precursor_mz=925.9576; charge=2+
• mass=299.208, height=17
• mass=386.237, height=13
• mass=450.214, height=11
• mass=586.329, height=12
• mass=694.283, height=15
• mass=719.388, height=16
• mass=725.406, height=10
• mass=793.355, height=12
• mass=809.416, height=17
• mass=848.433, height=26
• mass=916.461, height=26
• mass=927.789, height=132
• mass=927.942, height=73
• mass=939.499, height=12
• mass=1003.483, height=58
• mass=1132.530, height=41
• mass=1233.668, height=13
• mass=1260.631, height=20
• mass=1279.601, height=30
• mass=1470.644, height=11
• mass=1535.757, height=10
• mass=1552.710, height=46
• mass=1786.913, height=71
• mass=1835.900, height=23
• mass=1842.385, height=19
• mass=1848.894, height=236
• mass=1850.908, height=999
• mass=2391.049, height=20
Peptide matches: {"(cam)-LKSWFEPLVEDM(ox)QR": "25%", "LK(cam)SWFEPLVEDM(ox)QR": "10%"}
Localization is not certain.
Peaks accounted for, taking the likeliest candidate:
  450.214 y3
  694.283 y5
  793.355 y6
  1003.483 y8
  1132.530 y9
  1279.601 y10
  1552.710 y12
  299.208 b2
  386.237 b3
  719.388 b5
  848.433 b6
  1850.908 prec

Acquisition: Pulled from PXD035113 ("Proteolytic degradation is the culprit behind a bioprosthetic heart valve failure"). Organism of origin: Homo sapiens. The protease used was trypsin. Acquired on maXis.